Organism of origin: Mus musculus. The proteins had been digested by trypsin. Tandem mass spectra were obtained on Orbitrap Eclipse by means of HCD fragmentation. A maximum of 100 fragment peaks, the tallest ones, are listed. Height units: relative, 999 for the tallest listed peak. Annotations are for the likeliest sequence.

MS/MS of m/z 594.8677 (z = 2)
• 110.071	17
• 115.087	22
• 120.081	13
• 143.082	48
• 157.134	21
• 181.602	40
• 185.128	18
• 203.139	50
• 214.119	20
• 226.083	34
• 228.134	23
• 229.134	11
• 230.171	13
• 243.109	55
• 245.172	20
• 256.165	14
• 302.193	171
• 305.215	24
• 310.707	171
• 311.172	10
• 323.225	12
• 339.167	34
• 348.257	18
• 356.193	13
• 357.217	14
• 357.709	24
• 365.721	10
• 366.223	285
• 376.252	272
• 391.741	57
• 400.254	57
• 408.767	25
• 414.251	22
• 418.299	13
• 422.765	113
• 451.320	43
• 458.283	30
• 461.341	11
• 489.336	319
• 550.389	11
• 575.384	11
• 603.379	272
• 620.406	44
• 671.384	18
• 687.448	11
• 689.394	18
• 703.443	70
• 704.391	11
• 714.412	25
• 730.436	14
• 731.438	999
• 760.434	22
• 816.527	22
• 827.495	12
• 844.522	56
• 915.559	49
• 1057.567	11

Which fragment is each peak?
115.087 int. AA-28, 143.082 int. AA, 185.128 y2-18, 203.139 y2, 214.119 int. AAA, 228.134 int. IN, 243.109 int. NQ, 256.165 y3-18, 305.215 tag ion, 348.257 a1, 356.193 int. INQ, 376.252 b1, 461.341 a2, 489.336 b2, 575.384 a3, 603.379 b3, 703.443 a4, 714.412 b4-17, 731.438 b4, 816.527 a5, 827.495 b5-17, 844.522 b5, 915.559 b6

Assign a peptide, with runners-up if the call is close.
[TMTpro]-AINQIAAAL, 99%

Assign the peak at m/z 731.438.
m/z 731.438 represents b4, namely the first 4 residues (AINQ), charge 1+.